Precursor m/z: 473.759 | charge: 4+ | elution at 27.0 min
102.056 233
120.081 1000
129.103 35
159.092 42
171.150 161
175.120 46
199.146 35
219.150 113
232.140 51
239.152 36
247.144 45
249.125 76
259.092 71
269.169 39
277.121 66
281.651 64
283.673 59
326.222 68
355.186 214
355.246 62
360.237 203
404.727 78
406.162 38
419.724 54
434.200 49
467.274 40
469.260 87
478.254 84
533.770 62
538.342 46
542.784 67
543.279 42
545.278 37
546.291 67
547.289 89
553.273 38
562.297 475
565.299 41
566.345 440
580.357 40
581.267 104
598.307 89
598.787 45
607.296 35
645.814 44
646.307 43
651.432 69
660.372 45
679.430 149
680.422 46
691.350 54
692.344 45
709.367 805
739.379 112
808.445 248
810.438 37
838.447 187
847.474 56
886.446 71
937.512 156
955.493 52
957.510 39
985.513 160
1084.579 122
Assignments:
120.08 Imm-F
709.37 y6
562.30 y5
566.35 b5
808.45 y7
102.06 Imm-E
355.19 y6++
360.24 y3
838.45 y14-H2O++
171.15 a2
937.51 b8
679.43 b6
1084.58 b9
219.15 internal-FV-CO
598.31 y15+++
469.26 b8++
478.25 y8++
404.73 y7++
249.13 internal-EF-CO
259.09 internal-EE
651.43 a6
542.78 b9++
277.12 internal-EF
281.65 y5++
355.25 b3
533.77 y9-H2O++
283.67 b5++
691.35 y6-H2O
955.49 y8
247.14 internal-FV
598.79 y10-NH3++
692.34 y6-NH3
159.09 y4+++
565.30 y14+++
467.27 internal-VRPN
406.16 internal-EEF
545.28 y5-NH3
129.10 y1-H2O
607.30 y10++
199.15 b2
Putative IDs:
- VVRPNIEEFVFSDGRK [0.99]
Formula: C85H134N24O25
Monoisotopic mass: 1890.9952 Da
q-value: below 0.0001
Taxon: Acididesulfobacillus acetoxydans
Residues whose order the peaks leave open: P4-N5, G14-K16

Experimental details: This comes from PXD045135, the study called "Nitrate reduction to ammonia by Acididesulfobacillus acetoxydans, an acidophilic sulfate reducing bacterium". The sample was sourced from Acididesulfobacillus acetoxydans. Experimental condition: strain: DSM 29876; material: cells; medium: anoxic basal medium with glycerol and yeast extract; time: mid-exponential phase; treatment: nitrate as electron acceptor (20 mM nitrate). Protease used: trypsin. The fragmentation method was HCD, and the measurements were made on Orbitrap Exploris 480.